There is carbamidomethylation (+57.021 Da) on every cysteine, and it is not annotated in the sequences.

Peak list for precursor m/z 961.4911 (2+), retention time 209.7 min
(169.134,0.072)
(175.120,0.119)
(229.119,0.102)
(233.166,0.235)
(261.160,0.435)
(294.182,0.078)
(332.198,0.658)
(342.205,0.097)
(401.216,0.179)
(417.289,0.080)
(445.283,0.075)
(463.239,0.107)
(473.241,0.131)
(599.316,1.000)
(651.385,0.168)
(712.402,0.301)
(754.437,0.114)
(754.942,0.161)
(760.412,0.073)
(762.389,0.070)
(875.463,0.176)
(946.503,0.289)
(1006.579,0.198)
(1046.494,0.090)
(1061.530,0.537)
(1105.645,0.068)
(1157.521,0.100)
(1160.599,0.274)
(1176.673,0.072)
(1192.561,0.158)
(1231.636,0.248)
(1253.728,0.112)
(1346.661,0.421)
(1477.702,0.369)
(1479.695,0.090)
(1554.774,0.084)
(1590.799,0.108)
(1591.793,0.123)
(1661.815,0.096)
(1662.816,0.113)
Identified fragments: 599.32 is y5 | 332.20 is b3 | 1061.53 is y9 | 261.16 is b2 | 1346.66 is y12 | 1477.70 is y13 | 712.40 is y6 | 946.50 is y8 | 1160.60 is y10 | 1231.64 is y11 | 233.17 is a2 | 401.22 is y3 | 875.46 is y7 | 1591.79 is y14+i | 175.12 is y1 | 1662.82 is y15+i | 1590.80 is y14 | 463.24 is internal-FALM | 1661.82 is y15 | 417.29 is a4 | 445.28 is b4 | 762.39 is b7
Matches:
#1 IFALMDAVDAYIPTPER: 99%
Modifications: none
Formula: C88H136N20O26S
Precursor mass error: +1.1 ppm
Explained intensity: 75%
Cleavages seen: 13 of 16
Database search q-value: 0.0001
Protein match: Elongation factor Tu, chloroplastic (tufA, A0T100)
Protein positions: 199-215
Measured neutral mass: 1920.968 Da

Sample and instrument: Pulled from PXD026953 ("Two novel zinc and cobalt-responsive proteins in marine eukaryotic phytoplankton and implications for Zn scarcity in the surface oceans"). Protein cleavage by trypsin. The peptides were measured on Q Exactive.